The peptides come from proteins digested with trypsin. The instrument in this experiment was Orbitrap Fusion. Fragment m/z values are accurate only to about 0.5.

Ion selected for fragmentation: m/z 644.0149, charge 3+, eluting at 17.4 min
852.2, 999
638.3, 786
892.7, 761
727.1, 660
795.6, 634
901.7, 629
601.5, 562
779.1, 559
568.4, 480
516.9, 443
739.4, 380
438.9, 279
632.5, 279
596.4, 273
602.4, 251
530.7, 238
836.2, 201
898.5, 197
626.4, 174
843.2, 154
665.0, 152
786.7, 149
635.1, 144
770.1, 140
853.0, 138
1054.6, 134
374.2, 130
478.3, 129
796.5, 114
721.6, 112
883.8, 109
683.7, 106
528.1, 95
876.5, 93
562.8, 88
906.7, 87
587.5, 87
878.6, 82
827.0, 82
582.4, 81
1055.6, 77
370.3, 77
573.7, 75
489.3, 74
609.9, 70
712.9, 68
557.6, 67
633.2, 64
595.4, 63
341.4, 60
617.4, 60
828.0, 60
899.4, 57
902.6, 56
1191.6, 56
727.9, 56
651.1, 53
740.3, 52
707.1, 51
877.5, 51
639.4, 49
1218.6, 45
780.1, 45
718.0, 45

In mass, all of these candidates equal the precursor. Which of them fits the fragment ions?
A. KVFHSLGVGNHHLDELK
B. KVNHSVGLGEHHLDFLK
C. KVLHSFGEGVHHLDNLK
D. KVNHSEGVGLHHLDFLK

Choice C (KVLHSFGEGVHHLDNLK).

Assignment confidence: very high, 99%
Matched peaks: {"b3+": 341.4, "y6++": 370.3, "y3+": 374.2, "y7++": 438.9, "b4+ or b9++": 478.3, "y4+": 489.3, "y9++": 516.9, "b10++": 528.1, "y14+++": 530.7, "y15+++": 568.4, "b11-H2O++": 587.5, "b11++": 596.4, "y16+++": 601.5, "y11++": 609.9, "precursor-H2O+++": 638.3, "b12++": 665.0, "y12++": 683.7, "y13-H2O++": 718.0, "b13++": 721.6, "y13++": 727.1, "y6+": 739.4, "y6+ 13C": 740.3, "b14-H2O++": 770.1, "b14++": 779.1, "y14-H2O++": 786.7, "y14++": 795.6, "b15-H2O++": 827.0, "b15++": 836.2, "y15-H2O++": 843.2, "y15++": 852.2, "y7+": 876.5, "y7+ 13C": 877.5, "b16-H2O++": 883.8, "b16++": 892.7, "b8+": 898.5, "b8+ 13C": 899.4, "y16++": 901.7, "b10+": 1054.6, "b10+ 13C": 1055.6, "b11+": 1191.6, "y11+": 1218.6}